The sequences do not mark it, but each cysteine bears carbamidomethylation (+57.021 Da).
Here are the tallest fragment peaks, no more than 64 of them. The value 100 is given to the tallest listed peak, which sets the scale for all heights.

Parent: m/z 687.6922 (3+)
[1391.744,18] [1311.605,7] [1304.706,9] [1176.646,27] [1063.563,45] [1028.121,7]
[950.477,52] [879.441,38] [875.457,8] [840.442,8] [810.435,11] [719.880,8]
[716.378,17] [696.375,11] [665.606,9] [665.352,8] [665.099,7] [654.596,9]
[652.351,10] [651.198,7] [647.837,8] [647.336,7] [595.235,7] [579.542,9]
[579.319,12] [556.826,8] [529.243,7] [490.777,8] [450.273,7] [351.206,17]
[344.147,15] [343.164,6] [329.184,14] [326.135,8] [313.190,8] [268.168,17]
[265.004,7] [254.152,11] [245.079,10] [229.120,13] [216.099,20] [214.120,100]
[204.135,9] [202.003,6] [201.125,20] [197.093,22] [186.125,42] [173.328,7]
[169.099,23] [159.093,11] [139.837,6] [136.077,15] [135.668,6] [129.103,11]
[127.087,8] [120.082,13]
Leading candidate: VNVEDLSQLLAYHEVFGK
How sure: secure, 99%
Molecular formula: C94H145N23O29
Theoretical neutral mass: 2060.0579 Da
Error: -1.5 ppm
Bond coverage: 14 of 17
Species: Trichoplusia ni
Identified fragments: y2+ = 204.135; y3+ = 351.206; y4+ = 450.273; y5+ = 579.319; y6+ = 716.378; y7+ = 879.441; y8+ = 950.477; y9+ = 1063.563; y10+ = 1176.646; y11+ = 1304.706; y12+ = 1391.744; y12++ = 696.375; y14++ = 810.435; b2+ = 214.120; b3+ = 313.190; y1-H2O+ = 129.103; b2-NH3+ = 197.093; a2+ = 186.125; internal LS = 201.125; internal SQ = 216.099; internal VE = 229.120; internal ED = 245.079; internal VED-H2O = 326.135; internal LSQ = 329.184; internal NVE = 343.164; internal VED = 344.147; internal YHEV = 529.243; imm F = 120.082; imm Y = 136.077

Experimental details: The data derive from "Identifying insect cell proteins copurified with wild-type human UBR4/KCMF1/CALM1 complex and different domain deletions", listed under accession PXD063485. Sample origin: Trichoplusia ni. Experimental condition: strain: High Five cells; material: purified recombinant human UBR4/KCMF1/CALM1 complex with copurified insect proteins; extract: HisTrap affinity and size-exclusion purification. Enzymatic digestion was performed using trypsin. Fragment spectra were generated by HCD and measured on Orbitrap Exploris 480.